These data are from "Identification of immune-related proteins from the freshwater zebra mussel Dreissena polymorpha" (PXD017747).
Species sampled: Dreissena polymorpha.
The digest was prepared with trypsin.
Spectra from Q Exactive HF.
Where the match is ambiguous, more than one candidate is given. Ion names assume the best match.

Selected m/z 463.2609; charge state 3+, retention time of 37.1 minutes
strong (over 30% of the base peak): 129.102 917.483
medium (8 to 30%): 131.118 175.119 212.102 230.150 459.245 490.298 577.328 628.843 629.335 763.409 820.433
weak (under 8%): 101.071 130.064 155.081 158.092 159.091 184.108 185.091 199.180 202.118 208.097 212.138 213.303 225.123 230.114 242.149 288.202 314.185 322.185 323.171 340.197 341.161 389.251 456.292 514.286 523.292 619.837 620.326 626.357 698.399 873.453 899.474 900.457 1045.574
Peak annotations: y1 (175.119); y2 (288.202); y3 (389.251); y4 (490.298); y5 (577.328); y6 (763.409); y7 (820.433); y8 (917.483); y8²⁺ (459.245); y9 (1045.574); y9²⁺ (523.292); b2 (242.149); y1-NH3 (158.092); y8-H2O (899.474); y8-NH3 (900.457); y9-H2O²⁺ (514.286); y11-H2O²⁺ (628.843); y11-NH3²⁺ (629.335); b2-NH3 (225.123); int PG (155.081); int QT-CO (202.118); int QT-H2O (212.102); int TK-H2O (212.138); int QT (230.114); int TK (230.150); int PGW (341.161); immonium Q (101.071); immonium W (159.091)
Suggested sequence: IQTKPGWSTTLR
Assignment confidence: high
Modifications: none | Formula: C62H102N18O18 | Monoisotopic mass: 1386.7619 Da | Error: -0.8 ppm | Intensity explained: 68% | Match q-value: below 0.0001 | Observed mass: 1386.761 Da | Order taken from the database: I1-Q2